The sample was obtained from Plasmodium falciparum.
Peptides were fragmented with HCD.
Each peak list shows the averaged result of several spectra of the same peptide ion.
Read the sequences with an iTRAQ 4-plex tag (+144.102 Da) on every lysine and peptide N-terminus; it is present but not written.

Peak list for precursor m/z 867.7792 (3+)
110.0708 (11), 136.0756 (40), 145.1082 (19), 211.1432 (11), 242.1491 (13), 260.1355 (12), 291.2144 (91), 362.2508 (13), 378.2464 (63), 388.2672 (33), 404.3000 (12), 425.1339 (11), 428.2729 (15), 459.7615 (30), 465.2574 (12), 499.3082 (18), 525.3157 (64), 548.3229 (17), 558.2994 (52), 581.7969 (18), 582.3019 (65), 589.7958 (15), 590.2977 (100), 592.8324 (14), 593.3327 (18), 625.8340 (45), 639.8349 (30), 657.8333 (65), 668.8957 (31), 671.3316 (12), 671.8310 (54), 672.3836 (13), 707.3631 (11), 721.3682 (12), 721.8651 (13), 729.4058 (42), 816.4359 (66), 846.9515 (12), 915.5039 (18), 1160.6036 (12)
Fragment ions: 136.0756: immonium Y, 145.1082: tag ion, 260.1355: b1, 291.2144: y1, 378.2464: y2, 459.7615: b6^2+, 525.3157: y3, 590.2977: b8^2+, 671.8310: b9^2+, 672.3836: y4, 721.3682: b10^2+, 721.8651: b10^2+ M+1, 729.4058: y5, 816.4359: y6, 915.5039: y7, 1160.6036: y10
Match: DGTKVEM(+15.99)NYVSGTVSGFFSK - very high
Modifications: oxidation on M7
Chemical formula: C107[13C]9H181N26[15N]3O36S
Matched intensity: 54%
Order not fixed by the main ion series: G2-E6, M7-N8, S11-T13